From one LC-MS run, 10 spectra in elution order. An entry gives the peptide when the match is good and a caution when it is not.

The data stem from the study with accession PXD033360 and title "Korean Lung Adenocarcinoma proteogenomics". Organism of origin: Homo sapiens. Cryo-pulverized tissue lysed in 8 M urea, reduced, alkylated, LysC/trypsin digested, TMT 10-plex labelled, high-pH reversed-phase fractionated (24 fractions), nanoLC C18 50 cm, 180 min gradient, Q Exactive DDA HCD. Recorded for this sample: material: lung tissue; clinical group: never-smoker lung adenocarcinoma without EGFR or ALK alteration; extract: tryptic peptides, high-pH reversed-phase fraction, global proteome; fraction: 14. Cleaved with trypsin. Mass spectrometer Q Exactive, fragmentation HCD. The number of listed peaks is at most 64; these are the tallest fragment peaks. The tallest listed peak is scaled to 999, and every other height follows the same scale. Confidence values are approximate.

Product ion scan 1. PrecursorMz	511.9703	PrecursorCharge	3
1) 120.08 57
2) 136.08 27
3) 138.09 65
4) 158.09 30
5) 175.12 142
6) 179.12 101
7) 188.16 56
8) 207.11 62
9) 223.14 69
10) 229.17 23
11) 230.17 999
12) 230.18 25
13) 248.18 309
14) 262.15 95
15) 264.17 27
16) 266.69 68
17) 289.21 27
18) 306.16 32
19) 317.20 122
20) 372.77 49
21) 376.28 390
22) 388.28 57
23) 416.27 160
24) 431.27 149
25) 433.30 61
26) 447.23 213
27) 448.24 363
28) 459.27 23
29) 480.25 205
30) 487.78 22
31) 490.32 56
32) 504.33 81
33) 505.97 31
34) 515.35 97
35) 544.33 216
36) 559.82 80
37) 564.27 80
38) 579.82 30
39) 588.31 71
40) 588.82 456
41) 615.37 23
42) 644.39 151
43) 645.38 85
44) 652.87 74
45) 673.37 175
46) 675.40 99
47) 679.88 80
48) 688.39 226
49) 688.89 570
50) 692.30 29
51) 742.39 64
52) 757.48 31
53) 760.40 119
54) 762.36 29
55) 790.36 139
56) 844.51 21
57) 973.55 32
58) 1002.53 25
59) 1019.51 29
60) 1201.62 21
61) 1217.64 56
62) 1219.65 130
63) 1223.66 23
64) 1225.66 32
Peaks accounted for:
230.17 cleaved tag
376.28 y1
544.33 b3
673.37 b4
416.27 b2
644.39 y3-NH3
431.27 y5 2+
317.20 b1
760.40 b5
515.35 y2-NH3
645.38 a4
559.82 y7 2+
266.69 y2 2+
742.39 b5-H2O
388.28 a2
973.55 y6-NH3
757.48 y4-NH3
505.97 precursor-H2O 3+
579.82 b8 2+
289.21 a1
1002.53 b7
844.51 y5-NH3
Potential peptides:
1) [+229.1629]-SVQESLERK[+229.1629] - 99%
PTMs: a TMT 6/10/11-plex tag on the N-terminus and a TMT 6/10/11-plex tag on K9 | Molecular formula: C60[13C]8H118N16[15N]2O21 | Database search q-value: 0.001

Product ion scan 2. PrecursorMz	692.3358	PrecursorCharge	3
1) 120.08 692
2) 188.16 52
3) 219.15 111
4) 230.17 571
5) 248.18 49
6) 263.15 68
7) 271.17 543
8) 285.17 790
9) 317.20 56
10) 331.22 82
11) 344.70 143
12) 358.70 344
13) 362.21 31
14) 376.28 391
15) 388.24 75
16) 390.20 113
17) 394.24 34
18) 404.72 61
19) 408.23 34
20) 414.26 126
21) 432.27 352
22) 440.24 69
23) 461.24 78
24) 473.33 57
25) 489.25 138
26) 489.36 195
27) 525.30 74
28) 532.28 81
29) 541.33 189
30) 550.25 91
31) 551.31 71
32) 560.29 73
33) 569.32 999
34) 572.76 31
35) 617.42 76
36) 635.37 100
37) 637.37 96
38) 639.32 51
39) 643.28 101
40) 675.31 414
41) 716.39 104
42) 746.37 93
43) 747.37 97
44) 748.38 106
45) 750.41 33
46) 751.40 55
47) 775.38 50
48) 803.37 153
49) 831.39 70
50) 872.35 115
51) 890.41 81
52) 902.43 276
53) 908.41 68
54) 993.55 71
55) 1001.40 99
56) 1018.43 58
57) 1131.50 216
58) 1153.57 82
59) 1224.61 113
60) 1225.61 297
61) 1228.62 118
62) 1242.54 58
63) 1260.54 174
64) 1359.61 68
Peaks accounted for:
569.32 b3
285.17 b3 2+
120.08 immonium F
230.17 cleaved tag
432.27 b2
358.70 b4 2+
902.43 y8
1131.50 y11
541.33 a3
1260.54 y12
414.26 b2-H2O
716.39 b4
331.22 b1
551.31 b3-H2O
831.39 y7
1359.61 y13
1242.54 y12-H2O
408.23 b5 2+
Potential peptides:
1) [+229.1629]-TTHFVEGGDAGNREDQI - 99%
PTMs: a TMT 6/10/11-plex tag on the N-terminus | Molecular formula: C84[13C]4H136N25[15N]O32 | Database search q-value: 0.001 | Taxon: Homo sapiens

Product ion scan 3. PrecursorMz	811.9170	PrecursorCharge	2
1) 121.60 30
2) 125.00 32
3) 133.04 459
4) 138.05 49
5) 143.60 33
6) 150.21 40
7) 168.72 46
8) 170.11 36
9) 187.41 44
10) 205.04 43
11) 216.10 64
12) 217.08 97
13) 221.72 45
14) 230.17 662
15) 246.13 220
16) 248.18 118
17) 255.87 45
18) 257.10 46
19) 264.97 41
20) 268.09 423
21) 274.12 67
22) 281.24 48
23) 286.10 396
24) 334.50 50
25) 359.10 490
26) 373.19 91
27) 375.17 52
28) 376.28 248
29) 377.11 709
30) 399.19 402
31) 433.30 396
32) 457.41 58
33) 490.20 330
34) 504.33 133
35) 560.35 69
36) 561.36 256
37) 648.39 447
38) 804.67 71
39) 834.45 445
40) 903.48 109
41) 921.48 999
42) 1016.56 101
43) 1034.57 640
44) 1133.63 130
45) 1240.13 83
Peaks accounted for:
921.48 y8
377.11 b3
230.17 cleaved tag
1034.57 y9
359.10 b3-H2O
133.04 immonium C(cam)
648.39 y5
834.45 y7
433.30 y2
490.20 b4
561.36 y4
376.28 y1
246.13 int. C[+57.0215]I-CO
504.33 y3
1133.63 y10
903.48 y8-H2O
1016.56 y9-H2O
217.08 b2
373.19 int. C[+57.0215]IV
274.12 int. C[+57.0215]I
216.10 int. SGA
375.17 int. TC[+57.0215]I
Potential peptides:
1) DTC[+57.0215]IVISGESGAGK[+229.1629] - 99%
PTMs: carbamidomethylation on C3 and a TMT 6/10/11-plex tag on K14 | Molecular formula: C64[13C]4H116N17[15N]O25S | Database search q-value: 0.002

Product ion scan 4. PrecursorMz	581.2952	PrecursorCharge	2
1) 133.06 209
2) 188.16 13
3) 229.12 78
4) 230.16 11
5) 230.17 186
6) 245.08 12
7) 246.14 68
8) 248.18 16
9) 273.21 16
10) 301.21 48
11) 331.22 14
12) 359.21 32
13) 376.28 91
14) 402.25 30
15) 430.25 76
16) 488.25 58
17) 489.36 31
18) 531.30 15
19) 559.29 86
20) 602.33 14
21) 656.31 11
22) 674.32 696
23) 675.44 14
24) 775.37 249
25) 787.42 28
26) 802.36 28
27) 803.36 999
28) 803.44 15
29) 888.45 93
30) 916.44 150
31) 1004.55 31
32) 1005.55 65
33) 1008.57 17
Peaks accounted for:
803.36 b5
674.32 b4
775.37 a5
133.06 y1
230.17 cleaved tag
916.44 b6
888.45 a6
559.29 b3
229.12 y2-NH3
430.25 b2
246.14 y2
301.21 b1
402.25 a2
273.21 a1
531.30 a3
245.08 int. ED
656.31 b4-H2O
Potential peptides:
1) [+229.1629]-AEEDEILN - 99%
PTMs: a TMT 6/10/11-plex tag on the N-terminus | Molecular formula: C46[13C]4H81N10[15N]O20 | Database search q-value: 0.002 | Taxon: Homo sapiens

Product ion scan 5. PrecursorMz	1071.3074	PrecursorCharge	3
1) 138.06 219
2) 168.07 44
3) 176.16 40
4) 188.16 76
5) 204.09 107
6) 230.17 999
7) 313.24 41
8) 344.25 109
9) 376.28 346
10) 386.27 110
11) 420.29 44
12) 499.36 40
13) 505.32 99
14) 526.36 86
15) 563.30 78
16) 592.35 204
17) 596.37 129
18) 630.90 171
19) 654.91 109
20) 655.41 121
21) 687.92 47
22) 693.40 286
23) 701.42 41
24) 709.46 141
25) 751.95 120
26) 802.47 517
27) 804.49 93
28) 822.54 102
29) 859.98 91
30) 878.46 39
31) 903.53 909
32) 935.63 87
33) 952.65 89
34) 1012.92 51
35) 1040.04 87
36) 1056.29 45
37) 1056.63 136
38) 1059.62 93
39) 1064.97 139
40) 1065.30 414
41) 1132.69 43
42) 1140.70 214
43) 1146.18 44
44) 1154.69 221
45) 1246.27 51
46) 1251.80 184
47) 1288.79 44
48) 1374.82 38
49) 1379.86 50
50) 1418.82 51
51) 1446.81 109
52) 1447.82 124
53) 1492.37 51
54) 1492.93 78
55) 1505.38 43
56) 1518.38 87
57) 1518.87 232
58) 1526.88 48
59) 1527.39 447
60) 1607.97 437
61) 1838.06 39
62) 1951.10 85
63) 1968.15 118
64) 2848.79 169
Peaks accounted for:
230.17 cleaved tag
903.53 y6
802.47 y10 2+
1607.97 b13
1065.30 precursor-NH3 3+
376.28 y1
693.40 y4
1154.69 b17 2+
592.35 y3
1251.80 b9
630.90 y7 2+
709.46 b4-NH3
1064.97 precursor-H2O 3+
596.37 b3-NH3
655.41 b10 2+ 13C
751.95 y9 2+
386.27 b1
654.91 b10 2+
822.54 b5-NH3
505.32 y2
804.49 b13 2+
859.98 y11 2+
952.65 b6
935.63 b6-NH3
526.36 b7 2+
1951.10 b16
1492.93 b12
1379.86 b11
687.92 y8 2+
1146.18 b17-NH3 2+
420.29 b5 2+
701.42 int. TQNK[+229.1629]
499.36 b2
Potential peptides:
1) [+229.1629]-RLNIIIVAEGAIDTQNK[+229.1629]PITSEK[+229.1629] isolated at M+1 - 99%
PTMs: a TMT 6/10/11-plex tag on the N-terminus, a TMT 6/10/11-plex tag on K17 and a TMT 6/10/11-plex tag on K23 | Molecular formula: C134[13C]12H251N34[15N]3O42 | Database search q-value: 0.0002 | Taxon: Homo sapiens

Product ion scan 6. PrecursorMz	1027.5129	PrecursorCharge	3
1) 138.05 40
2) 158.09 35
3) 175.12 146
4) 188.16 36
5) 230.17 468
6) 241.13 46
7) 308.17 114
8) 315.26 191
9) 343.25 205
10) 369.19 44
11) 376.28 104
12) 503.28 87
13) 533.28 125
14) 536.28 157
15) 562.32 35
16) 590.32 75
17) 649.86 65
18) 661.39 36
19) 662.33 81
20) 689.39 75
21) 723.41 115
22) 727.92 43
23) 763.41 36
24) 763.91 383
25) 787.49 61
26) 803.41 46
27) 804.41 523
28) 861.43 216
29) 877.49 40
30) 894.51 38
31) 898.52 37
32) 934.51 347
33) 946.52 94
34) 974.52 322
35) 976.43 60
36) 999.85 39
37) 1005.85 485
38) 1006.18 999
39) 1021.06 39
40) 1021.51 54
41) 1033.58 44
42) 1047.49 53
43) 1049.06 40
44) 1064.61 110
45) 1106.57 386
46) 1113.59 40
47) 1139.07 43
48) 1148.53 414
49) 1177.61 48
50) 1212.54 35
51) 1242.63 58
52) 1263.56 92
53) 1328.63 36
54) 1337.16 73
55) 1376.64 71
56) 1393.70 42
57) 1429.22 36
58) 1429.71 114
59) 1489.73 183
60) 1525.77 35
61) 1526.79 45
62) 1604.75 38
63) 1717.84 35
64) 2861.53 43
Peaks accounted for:
1006.18 precursor-CH4SO 3+
804.41 b5
230.17 cleaved tag
763.91 b12 2+
934.51 b15 2+
974.52 b7
861.43 b6
343.25 b1
315.26 a1
175.12 y1
533.28 y5-CH4SO
946.52 a7
503.28 b2
662.33 y6-CH4SO
689.39 b4
590.32 b3
649.86 b10 2+
1242.63 b21 2+
1021.51 precursor-H2O 3+
1139.07 y21 2+
1113.59 b19 2+
1049.06 b18 2+
661.39 a4
158.09 y1-NH3
562.32 a3
Potential peptides:
1) [+229.1629]-IC[+57.0215]SVDGIPARLDILDTAGQ[+0.9840]EEFGAM[+15.9949]R - 65%
2) [+229.1629]-IC[+57.0215]SVDGIPARLDILDTAGQEEFGAM[+15.9949]R isolated at M+1 - 15%
Taxon: Homo sapiens

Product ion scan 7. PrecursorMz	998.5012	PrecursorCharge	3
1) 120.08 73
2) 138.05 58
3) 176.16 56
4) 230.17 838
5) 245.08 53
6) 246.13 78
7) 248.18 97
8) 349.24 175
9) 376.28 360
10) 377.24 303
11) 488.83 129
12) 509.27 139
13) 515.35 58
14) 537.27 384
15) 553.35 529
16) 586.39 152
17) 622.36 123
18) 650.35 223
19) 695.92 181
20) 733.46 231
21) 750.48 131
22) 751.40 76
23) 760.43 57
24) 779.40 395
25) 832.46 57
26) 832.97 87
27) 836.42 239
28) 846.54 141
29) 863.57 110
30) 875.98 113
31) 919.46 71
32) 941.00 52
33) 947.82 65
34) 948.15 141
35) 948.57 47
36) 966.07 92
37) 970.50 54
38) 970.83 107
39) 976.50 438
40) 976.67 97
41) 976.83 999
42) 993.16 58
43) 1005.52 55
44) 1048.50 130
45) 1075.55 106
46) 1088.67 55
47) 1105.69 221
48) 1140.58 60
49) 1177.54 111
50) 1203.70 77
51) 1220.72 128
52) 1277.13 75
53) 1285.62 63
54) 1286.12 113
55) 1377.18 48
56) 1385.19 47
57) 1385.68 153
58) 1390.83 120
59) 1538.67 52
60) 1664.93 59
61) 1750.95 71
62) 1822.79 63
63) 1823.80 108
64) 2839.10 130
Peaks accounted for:
976.83 precursor-CH4SO 3+ 13C
230.17 cleaved tag
553.35 y7 2+
976.50 precursor-CH4SO 3+
779.40 b4
537.27 b2
376.28 y1
377.24 b1
836.42 b5
733.46 y4-NH3
650.35 b3
1105.69 y7
695.92 y10 2+
349.24 a1
586.39 y3-NH3
846.54 y5-NH3
509.27 a2
750.48 y4
1048.50 b7-CH4SO
488.83 y6 2+
1220.72 y8
622.36 a3
1390.83 y10
875.98 y14 2+
1177.54 b8-CH4SO
863.57 y5
1823.80 b15-CH4SO 13C
832.97 y13 2+ 13C
1203.70 y8-NH3
751.40 a4
120.08 immonium F
919.46 b6-CH4SO
1750.95 y14
1822.79 b15-CH4SO
515.35 y2-NH3
760.43 y11 2+
832.46 y13 2+
1088.67 y7-NH3
245.08 int. DE
Potential peptides:
1) [+229.1629]-FC[+57.0215]LEGM[+15.9949]EESGSEGLDELIFARK[+229.1629] isolated at M+2 - 99%
PTMs: a TMT 6/10/11-plex tag on the N-terminus, carbamidomethylation on C2, oxidation on M6 and a TMT 6/10/11-plex tag on K22 | Molecular formula: C124[13C]8H209N29[15N]2O43S2 | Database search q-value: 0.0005 | Taxon: Homo sapiens

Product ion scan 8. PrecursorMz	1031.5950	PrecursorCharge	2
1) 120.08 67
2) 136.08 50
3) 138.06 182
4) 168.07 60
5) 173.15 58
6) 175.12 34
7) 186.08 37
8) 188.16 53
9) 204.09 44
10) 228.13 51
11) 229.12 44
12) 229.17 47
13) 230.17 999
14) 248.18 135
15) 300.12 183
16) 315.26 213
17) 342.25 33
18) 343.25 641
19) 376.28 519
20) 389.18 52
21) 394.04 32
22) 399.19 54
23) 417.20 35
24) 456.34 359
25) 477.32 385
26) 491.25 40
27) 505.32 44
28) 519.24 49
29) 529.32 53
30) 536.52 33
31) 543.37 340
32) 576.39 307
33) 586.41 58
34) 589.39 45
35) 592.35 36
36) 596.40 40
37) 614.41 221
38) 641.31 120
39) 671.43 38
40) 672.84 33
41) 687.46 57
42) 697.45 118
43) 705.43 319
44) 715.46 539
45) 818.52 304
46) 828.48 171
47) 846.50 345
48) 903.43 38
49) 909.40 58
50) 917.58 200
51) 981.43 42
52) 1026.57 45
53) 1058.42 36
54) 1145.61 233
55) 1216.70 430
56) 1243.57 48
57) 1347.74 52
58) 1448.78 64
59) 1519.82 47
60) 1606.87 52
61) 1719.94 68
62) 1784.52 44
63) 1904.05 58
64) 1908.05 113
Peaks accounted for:
230.17 cleaved tag
343.25 b1
715.46 b5
376.28 y1
1216.70 y9
477.32 y2
456.34 b2
846.50 b6
543.37 b3
705.43 y4
576.39 y3
818.52 y5
1145.61 b9
614.41 b4
315.26 a1
917.58 y6
300.12 int. PSD
828.48 b6-H2O
641.31 int. PSDVLE
697.45 b5-H2O
1719.94 y14
1448.78 y11
586.41 a4
687.46 a5
399.19 int. PSDV
1347.74 y10
1519.82 y12
229.12 int. EV
596.40 b4-H2O
Potential peptides:
1) [+229.1629]-LLSATMPSDVLEVTK[+229.1629] - 99%
PTMs: a TMT 6/10/11-plex tag on the N-terminus and a TMT 6/10/11-plex tag on K15 | Molecular formula: C86[13C]8H162N18[15N]2O28S | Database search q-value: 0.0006 | Taxon: Homo sapiens

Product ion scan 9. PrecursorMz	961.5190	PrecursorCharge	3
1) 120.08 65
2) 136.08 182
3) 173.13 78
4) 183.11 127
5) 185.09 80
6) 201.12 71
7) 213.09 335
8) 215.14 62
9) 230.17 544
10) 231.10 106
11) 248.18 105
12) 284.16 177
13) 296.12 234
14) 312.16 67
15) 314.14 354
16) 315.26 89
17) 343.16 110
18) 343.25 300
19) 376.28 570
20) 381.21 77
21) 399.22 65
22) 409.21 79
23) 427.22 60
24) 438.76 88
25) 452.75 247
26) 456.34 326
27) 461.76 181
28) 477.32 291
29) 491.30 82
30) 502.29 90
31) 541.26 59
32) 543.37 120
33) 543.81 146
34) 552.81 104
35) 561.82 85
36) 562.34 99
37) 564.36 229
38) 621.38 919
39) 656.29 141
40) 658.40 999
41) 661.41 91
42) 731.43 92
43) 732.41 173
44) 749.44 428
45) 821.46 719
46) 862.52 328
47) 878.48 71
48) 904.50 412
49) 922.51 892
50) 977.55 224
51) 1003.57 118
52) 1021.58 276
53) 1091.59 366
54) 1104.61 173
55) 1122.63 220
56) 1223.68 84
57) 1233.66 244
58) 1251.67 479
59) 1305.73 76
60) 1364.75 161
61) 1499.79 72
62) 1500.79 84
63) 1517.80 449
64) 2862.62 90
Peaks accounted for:
658.40 b4
621.38 y4
922.51 b6
821.46 b5
376.28 y1
230.17 cleaved tag
1251.67 b9
1517.80 y12
749.44 y5
904.50 b6-H2O
1091.59 y8
314.14 int. PDT
213.09 int. PD
862.52 y6
456.34 b2
343.25 b1
477.32 y2
1021.58 b7
1233.66 b9-H2O
296.12 int. PDT-H2O
564.36 y3
977.55 y7
1122.63 b8
136.08 immonium Y
732.41 y5-NH3
1104.61 b8-H2O
1364.75 b10
656.29 int. PDTIND
183.11 int. IS-H2O
543.37 b3
1003.57 b7-H2O
343.16 int. IND
231.10 int. TE
731.43 y5-H2O
315.26 a1
1500.79 y12-NH3
1223.68 a9
185.09 int. PD-CO
173.13 int. IS-CO
1305.73 y10
1499.79 y12-H2O
201.12 int. IS
215.14 int. TI
427.22 int. IPDT
541.26 int. PDTIN
Potential peptides:
1) [+229.1629]-LISDYTVTEIPDTINDLQGSTK[+229.1629] isolated at M+1 - 99%
PTMs: a TMT 6/10/11-plex tag on the N-terminus and a TMT 6/10/11-plex tag on K22 | Molecular formula: C121[13C]8H211N27[15N]2O44 | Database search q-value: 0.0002 | Taxon: Homo sapiens

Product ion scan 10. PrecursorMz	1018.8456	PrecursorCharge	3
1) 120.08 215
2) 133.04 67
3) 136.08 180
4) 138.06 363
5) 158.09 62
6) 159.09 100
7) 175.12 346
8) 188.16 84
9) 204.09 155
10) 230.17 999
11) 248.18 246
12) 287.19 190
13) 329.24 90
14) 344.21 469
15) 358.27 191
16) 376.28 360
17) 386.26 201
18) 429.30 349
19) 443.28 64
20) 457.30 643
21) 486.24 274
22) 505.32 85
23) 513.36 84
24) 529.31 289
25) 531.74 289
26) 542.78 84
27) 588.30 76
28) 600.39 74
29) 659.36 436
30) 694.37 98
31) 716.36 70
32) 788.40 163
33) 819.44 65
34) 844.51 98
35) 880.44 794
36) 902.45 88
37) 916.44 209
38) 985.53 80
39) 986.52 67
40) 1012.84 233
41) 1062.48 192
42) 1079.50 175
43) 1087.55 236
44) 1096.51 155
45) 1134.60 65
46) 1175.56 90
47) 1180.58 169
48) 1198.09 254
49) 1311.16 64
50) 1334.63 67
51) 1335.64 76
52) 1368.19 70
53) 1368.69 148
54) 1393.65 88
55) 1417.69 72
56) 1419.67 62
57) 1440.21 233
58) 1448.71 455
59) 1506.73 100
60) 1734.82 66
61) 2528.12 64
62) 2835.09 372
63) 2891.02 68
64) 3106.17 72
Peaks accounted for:
230.17 cleaved tag
880.44 y7
659.36 b5
175.12 y1
1198.09 y20 2+
1087.55 b18 2+
1012.84 precursor-NH3 3+
1440.21 b24 2+
120.08 immonium F
386.26 b2
1062.48 b8
358.27 a2
287.19 b1
1180.58 b20 2+
788.40 b6
1096.51 y9
1506.73 y13-NH3
694.37 y5
1175.56 b9
1393.65 y12-NH3
902.45 b7
1417.69 b11
133.04 immonium C(cam)
1334.63 y23 2+
443.28 b3
158.09 y1-NH3
Potential peptides:
1) [+229.1629]-GVGTDENC[+57.0215]LIEILASRTN[+0.9840]GEIFQMR isolated at M+1 - 90%
PTMs: a TMT 6/10/11-plex tag on the N-terminus, carbamidomethylation on C8 and deamidation on N18 | Molecular formula: C126[13C]4H214N35[15N]O44S2 | Taxon: Homo sapiens